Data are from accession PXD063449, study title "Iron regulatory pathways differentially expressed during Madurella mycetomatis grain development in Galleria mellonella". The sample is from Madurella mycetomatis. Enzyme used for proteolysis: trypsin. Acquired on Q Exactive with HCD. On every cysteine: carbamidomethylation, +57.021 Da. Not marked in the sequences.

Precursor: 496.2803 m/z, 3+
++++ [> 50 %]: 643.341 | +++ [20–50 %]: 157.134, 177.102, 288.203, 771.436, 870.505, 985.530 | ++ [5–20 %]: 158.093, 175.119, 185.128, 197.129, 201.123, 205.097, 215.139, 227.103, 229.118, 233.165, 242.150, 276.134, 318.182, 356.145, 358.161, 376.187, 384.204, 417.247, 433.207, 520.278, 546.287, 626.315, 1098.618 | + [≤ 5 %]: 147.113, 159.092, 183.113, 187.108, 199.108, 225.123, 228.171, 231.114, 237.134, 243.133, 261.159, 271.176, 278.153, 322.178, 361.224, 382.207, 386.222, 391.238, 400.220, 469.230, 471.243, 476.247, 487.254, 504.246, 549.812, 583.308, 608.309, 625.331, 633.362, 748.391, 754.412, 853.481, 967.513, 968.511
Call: LAGFLDVKPEELR (99%)
Mods: none; Chemical formula: C68H111N17O20; Intensity explained: 84%; Bond coverage: 11 of 12; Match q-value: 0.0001; Protein match: Eukaryotic translation initiation factor 3 subunit L (MMYC01_207783, A0A175VRR6); Taxon: Madurella mycetomatis; Order taken from the database: L1-A2
Annotated peaks:
a2	157.134
y1-NH3	158.093
y1	175.119
internal GF-CO	177.102
b2	185.128
internal PE-CO	199.108
internal LD-CO	201.123
internal GF	205.097
internal PE	227.103
internal VK	228.171
internal LD	229.118
internal FL-CO	233.165
b3	242.150
internal FL	261.159
y2-NH3	271.176
internal AGF	276.134
y2	288.203
internal GFL	318.182
y5^2	322.178
internal PEE	356.145
internal FLD	376.187
y6^2	386.222
y3-NH3	400.220
y3	417.247
internal GFLD	433.207
internal PEEL	469.230
y4	546.287
y9^2	549.812
y5-H2O	625.331
y5-NH3	626.315
y5	643.341
y6-NH3	754.412
y6	771.436
y7-NH3	853.481
y7	870.505
y8-H2O	967.513
y8-NH3	968.511
y8	985.530
y9	1098.618
Looks chimeric with: ELDIELMK, 2+, precursor 495.76. Ions: y1 147.113, b2 243.133, y2 278.153, b3 358.161, y3 391.238, b4 471.243, y4 520.278, y5 633.362, y6 748.391